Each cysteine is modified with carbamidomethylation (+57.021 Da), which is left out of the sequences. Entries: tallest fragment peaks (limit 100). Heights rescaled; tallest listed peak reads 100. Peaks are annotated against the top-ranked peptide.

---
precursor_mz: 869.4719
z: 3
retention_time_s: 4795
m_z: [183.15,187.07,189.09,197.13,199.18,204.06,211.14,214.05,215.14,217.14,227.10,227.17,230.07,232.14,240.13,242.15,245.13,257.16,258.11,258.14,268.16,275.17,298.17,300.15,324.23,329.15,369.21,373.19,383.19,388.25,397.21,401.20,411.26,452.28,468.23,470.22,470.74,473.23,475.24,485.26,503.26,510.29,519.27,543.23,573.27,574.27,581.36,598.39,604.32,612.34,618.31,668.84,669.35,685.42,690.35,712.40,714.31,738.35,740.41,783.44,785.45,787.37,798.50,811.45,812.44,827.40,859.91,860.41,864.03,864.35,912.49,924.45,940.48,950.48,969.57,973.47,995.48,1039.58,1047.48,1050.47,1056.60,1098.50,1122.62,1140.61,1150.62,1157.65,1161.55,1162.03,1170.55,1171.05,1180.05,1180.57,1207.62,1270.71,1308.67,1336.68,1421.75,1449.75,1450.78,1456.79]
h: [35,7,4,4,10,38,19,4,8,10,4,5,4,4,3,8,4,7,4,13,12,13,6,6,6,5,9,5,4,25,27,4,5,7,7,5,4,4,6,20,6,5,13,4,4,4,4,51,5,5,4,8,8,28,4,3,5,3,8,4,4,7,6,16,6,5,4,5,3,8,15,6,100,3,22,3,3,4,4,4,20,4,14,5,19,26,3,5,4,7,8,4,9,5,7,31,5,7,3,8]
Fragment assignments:
275.17	y2
598.39	y5
685.42	y6
798.50	y7
969.57	y9
1056.60	y10
1157.65	y11
1270.71	y12
1456.79	y14
227.17	b2
612.34	b5
740.41	b6
940.48	b8
470.74	b8++
519.27	b9++
1150.62	b10
1207.62	b11
604.32	b11++
1336.68	b12
668.84	b12++
1449.75	b13
257.16	y2-H2O
258.14	y2-NH3
581.36	y5-NH3
1039.58	y10-NH3
1140.61	y11-NH3
199.18	a2
712.40	a6
912.49	a8
1122.62	a10
1308.67	a12
183.15	internal PI-CO
187.07	internal GE
189.09	internal TS
197.13	internal IT-H2O
211.14	internal PI
215.14	internal IT
227.10	internal EP
242.15	internal LQ
268.16	internal PIG
298.17	internal LSP
300.15	internal IGE
324.23	internal PLL
329.15	internal QAE
397.21	internal EPIG
401.20	internal GEIT
411.26	internal LSPL
452.28	internal PLLQ
510.29	internal PIGEI
669.35	b12++ isotope
Top candidate: ILDRNQAEPIGEITSGNLSPLLQK
Confidence: confident, 99%
PTMs: none; Precursor error: -5.2 ppm; Explained intensity: 67%; Cleavages seen: 15 of 23; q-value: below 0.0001; Protein match: Aminomethyltransferase (gcvT, A0A0K2G6S5); Protein positions: 301-324; Species: Nitrospira moscoviensis; Precursor neutral mass: 2605.394 Da; Residues whose order the peaks leave open: D3-N5, A7-E8, G16-N17, P20-L22, Q23-K24

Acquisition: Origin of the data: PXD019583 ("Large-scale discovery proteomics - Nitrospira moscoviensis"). This one is from Nitrospira moscoviensis. Experimental condition: run type: fraction series; strain: M-1; genome: NZ_CP011801.1; material: cells; medium: NOB mineral salts medium with nitrite; setting: membrane bioreactor, steady state; extract: soluble protein fraction, high pH reversed-phase fractionated; fraction: high pH fraction 6. Digestion: trypsin. Instrument of acquisition: Q Exactive.